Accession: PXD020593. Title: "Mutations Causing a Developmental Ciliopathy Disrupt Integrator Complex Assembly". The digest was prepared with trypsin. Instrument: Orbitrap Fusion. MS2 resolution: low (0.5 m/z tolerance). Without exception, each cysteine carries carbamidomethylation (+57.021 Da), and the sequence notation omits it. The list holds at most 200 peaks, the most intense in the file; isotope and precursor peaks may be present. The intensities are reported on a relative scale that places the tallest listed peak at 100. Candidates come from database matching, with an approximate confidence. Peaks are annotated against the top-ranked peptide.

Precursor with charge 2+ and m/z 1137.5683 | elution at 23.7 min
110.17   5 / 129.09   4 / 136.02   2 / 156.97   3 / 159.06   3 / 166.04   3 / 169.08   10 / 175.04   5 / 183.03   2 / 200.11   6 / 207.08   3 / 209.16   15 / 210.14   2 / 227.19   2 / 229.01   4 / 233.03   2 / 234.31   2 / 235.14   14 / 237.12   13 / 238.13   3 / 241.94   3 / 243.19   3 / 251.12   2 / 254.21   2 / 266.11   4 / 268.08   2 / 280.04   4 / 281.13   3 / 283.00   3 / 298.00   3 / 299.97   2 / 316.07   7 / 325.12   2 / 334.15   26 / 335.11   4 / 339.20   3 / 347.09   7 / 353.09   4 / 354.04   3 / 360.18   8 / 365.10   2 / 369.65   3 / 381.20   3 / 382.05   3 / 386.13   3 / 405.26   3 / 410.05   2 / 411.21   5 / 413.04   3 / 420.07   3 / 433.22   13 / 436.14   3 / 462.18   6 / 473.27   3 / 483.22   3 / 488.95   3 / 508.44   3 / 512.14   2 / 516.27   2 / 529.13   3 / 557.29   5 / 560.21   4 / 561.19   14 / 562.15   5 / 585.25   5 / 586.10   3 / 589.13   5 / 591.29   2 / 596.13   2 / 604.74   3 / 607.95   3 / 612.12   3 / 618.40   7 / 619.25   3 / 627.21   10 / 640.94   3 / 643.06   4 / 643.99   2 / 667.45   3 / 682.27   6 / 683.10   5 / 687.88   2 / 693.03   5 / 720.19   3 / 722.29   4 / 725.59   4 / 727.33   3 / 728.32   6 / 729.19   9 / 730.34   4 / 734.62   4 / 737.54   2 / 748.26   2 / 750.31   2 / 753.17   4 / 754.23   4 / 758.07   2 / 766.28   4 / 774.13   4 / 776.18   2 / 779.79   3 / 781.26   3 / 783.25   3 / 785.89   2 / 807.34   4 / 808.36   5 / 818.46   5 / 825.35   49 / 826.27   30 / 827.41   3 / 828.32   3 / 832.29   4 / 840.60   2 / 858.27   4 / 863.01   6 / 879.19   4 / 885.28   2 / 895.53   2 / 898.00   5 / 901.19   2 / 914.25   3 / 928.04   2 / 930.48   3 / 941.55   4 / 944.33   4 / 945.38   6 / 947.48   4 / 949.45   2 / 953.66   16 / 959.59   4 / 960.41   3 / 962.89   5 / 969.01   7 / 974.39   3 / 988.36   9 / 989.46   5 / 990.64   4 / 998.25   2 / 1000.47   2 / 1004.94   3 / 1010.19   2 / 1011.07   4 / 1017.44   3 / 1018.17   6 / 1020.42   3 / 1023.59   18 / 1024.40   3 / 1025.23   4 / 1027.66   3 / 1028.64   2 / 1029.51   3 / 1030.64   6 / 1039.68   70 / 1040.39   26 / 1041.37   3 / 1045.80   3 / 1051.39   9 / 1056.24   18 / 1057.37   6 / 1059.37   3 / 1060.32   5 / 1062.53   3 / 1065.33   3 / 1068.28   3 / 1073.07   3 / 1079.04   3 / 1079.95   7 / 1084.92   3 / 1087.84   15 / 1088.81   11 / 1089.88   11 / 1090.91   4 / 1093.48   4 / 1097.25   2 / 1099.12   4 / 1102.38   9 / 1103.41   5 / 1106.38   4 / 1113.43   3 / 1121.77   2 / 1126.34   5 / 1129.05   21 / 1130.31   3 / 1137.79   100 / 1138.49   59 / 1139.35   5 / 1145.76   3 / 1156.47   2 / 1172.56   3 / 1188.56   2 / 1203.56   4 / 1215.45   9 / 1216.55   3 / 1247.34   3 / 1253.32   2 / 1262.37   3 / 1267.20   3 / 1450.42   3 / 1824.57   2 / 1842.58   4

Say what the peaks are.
{"136.02": "imm. Y", "169.08": "a(2)", "175.04": "y(1)", "316.07": "b(3)-H2O", "334.15": "b(3)", "360.18": "y(4)", "433.22": "b(4)", "473.27": "y(5)", "560.21": "y(6)", "561.19": "b(5)", "562.15": "b(5) iso1", "618.40": "b(6)", "619.25": "b(6) iso1", "728.32": "y(8)", "781.26": "b(7)", "808.36": "y(9)-NH3", "825.35": "y(9)", "826.27": "y(9) iso1", "944.33": "b(8)", "988.36": "y(10)", "989.46": "y(10) iso1", "1030.64": "y(19)-H2O 2+", "1039.68": "y(19) 2+", "1059.37": "b(9)", "1087.84": "y(20) 2+", "1102.38": "y(11)", "1103.41": "y(11) iso1", "1172.56": "b(10)", "1215.45": "y(12)", "1216.55": "y(12) iso1"}

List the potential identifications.
- VPHVQGYYDLNYPPASLGAGR - firm

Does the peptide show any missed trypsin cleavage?
No.

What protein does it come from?
Protein lingerer (lig, Q86S05, Drosophila melanogaster), residues 1075 to 1095.

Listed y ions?
y1, y4, y5, y6, y8, y9, y10, y11, y12, y19 and y20.